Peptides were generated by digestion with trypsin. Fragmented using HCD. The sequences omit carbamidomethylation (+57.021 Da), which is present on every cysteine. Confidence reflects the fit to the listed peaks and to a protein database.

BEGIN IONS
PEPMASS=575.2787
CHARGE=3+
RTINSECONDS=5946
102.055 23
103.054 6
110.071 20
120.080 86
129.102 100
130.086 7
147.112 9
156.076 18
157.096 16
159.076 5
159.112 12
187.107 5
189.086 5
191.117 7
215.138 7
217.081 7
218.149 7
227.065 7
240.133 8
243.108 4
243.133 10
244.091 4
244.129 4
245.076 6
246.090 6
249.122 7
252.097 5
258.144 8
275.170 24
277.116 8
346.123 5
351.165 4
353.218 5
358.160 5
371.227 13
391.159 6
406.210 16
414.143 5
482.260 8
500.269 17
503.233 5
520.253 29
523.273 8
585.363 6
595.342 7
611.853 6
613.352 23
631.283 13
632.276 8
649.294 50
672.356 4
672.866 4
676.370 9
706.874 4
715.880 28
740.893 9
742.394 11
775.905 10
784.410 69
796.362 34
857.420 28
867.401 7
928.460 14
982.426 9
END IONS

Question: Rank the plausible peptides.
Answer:
- KEIELEDAFENMGAK (prob. 99%)

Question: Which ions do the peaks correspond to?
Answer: y1 +K at 147.112, y2 +A at 218.149, y3 +G at 275.170, y4 +M at 406.210, y5 +N at 520.253, y6 +E at 649.294, y7 +F at 796.362, y8 +A at 867.401, y9 +D at 982.426, b2 +KE at 258.144, b3 +I at 371.227, b4 +E at 500.269, b5 +L at 613.352, b6 +E at 742.394, b7 +D at 857.420, b8 +A at 928.460, y1-H2O at 129.102, y1-NH3 at 130.086, y6-H2O at 631.283, b2-H2O at 240.133, b3-H2O at 353.218, b4-H2O at 482.260, b5-H2O at 595.342, internal EI-CO at 215.138, internal ED-CO at 217.081, internal ED-H2O at 227.065, internal EI at 243.133, internal EN at 244.091, internal ED at 245.076, internal NM at 246.090, internal FE-CO at 249.122, internal FE at 277.116, internal LED at 358.160, internal FEN at 391.159, imm E at 102.055, imm F at 120.080